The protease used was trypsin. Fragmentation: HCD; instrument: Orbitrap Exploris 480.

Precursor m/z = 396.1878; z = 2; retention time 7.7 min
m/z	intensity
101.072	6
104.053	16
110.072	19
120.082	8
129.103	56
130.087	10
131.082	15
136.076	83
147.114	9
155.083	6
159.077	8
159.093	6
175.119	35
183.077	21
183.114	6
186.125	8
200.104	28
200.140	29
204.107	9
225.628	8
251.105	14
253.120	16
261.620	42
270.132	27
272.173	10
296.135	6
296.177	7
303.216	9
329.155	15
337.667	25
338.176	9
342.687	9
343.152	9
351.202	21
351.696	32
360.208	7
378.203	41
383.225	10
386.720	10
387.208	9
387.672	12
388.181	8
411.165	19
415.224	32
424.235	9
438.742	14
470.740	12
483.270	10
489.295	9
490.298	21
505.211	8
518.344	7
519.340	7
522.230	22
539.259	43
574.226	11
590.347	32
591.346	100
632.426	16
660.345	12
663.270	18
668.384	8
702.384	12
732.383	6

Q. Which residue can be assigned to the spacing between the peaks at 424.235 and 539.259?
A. Gap of 115.024 observed, consistent with residue mass 115.027 for aspartate (D).

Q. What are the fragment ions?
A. 253.120 -> y2 | 505.211 -> y4 | 663.270 -> y6 | 186.125 -> b2 | 424.235 -> b4 | 539.259 -> b5 | 270.132 -> b5²⁺ | 204.107 -> b4-NH3²⁺ | 522.230 -> b5-NH3 | 261.620 -> b5-NH3²⁺ | 343.152 -> b6-NH3²⁺ | 387.672 -> precursor-NH3²⁺ | 296.135 -> internal GTH | 411.165 -> internal GTHD | 110.072 -> imm. H | 136.076 -> imm. Y

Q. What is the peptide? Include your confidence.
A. KGTHDYA
Conf.: high

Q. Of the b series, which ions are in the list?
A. b2, b4 and b5.

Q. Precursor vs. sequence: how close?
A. The expected m/z is 396.1878, making the error +0.1 ppm.

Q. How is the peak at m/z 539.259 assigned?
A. m/z 539.259 is assigned as b5, that is, the first 5 residues (KGTHD), charge 1+.

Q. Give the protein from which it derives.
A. CGGC domain-containing protein (GFC01_06435, A0A6N7IQV6, Desulfofundulus thermobenzoicus), residues 107 to 113; number of other genes with the same peptide: 1.